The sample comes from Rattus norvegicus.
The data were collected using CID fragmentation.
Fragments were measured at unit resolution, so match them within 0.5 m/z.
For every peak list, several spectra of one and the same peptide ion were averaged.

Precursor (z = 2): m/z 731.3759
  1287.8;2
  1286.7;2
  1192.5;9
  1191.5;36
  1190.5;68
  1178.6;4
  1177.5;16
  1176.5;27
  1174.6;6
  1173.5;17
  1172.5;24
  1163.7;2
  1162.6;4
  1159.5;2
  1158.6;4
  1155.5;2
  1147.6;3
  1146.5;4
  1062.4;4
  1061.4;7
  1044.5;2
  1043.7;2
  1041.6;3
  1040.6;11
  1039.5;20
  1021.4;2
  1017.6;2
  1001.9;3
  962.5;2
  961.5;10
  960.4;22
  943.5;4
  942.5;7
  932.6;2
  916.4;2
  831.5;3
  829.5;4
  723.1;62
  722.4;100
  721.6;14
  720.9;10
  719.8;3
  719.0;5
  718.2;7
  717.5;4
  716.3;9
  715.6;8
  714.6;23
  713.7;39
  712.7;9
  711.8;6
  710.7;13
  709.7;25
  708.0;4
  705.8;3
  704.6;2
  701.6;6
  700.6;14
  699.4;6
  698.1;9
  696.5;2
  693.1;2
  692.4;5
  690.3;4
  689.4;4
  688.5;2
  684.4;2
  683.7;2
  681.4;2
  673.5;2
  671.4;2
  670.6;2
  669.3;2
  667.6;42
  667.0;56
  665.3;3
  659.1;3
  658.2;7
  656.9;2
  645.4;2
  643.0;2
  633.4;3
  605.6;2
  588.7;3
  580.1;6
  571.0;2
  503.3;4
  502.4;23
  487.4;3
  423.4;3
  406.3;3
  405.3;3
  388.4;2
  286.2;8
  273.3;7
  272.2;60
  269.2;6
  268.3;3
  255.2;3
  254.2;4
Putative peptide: ERHPLTPETEPR (high)
Mods: none
Formula: C62H100N20O21
Monoisotopic mass: 1460.7372 Da
Cleavages seen: 8 of 11
Source protein: Steryl-sulfatase (Sts, P15589)
Location: 510-521
Order not fixed by the main ion series: P4-L5, T6-P7, P11-R12
Peaks accounted for: 272.2 [y(2)+]; 502.4 [y(4)+]; 1039.5 [y(9)+]; 1176.5 [y(10)+]; 667.0 [y(11)++]; 286.2 [b(2)+]; 633.4 [b(5)+]; 831.5 [b(7)+]; 960.4 [b(8)+]; 1061.4 [b(9)+]; 1190.5 [b(10)+]; 254.2 [y(2)-H2O+]; 1158.6 [y(10)-H2O+]; 269.2 [b(2)-NH3+]; 716.3 [b(6)-H2O+]; 1172.5 [b(10)-H2O+]; 722.4 [precursor-H2O++]; 961.5 [b(8)+ iso1]; 1040.6 [y(9)+ iso1]; 1062.4 [b(9)+ iso1]; 1177.5 [y(10)+ iso1]; 1191.5 [b(10)+ iso1]